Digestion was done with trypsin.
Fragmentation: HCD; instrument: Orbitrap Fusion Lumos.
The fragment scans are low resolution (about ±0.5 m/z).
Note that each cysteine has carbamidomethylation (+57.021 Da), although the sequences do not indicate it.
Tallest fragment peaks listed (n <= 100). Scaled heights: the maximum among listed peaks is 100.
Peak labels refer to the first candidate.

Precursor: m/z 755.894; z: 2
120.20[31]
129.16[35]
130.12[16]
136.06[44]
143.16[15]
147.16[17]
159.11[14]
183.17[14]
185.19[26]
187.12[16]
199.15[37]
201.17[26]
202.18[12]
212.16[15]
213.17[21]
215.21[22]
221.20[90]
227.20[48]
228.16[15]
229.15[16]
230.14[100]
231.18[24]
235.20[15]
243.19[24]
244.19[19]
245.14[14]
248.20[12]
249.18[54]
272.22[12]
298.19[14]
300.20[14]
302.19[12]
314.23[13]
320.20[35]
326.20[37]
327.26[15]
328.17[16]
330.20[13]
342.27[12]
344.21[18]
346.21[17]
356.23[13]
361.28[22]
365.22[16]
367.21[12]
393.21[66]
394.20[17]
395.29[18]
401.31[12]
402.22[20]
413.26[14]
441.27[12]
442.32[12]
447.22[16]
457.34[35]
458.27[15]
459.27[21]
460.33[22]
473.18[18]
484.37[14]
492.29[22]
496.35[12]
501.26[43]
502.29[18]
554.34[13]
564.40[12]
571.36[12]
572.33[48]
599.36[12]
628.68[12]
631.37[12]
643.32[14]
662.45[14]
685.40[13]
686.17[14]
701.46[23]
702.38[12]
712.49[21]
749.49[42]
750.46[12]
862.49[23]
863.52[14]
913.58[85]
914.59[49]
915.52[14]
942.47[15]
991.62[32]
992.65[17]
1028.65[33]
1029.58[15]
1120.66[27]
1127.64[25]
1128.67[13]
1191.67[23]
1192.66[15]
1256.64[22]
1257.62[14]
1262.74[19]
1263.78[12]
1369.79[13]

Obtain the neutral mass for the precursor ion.
1509.773 Da [(m/z − 1.00728) × 2].

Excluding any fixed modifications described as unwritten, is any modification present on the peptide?
No, there is none to report.

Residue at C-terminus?
The residue is lysine (K).

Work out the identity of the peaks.
147.16 = y1, 248.20 = y2, 361.28 = y3, 460.33 = y4, 662.45 = y6, 749.49 = y7, 862.49 = y8, 991.62 = y9, 496.35 = y9++, 1120.66 = y10, 1191.67 = y11, 1262.74 = y12, 249.18 = b2, 320.20 = b3, 129.16 = y1-H2O, 302.19 = b3-H2O, 631.37 = b6-H2O, 221.20 = a2, 492.29 = a5, 120.20 = Imm-F, 750.46 = y7 isotope, 863.52 = y8 isotope, 992.65 = y9 isotope, 1192.66 = y11 isotope

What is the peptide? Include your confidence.
TFAAEEISAMVLTK, 99%

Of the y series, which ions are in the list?
y1, y2, y3, y4, y6, y7, y8, y9, y10, y11 and y12.

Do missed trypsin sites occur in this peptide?
No missed cleavages.

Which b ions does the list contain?
b2 and b3.

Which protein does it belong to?
Uncharacterized protein (A0A913YB00), residues 149 to 162.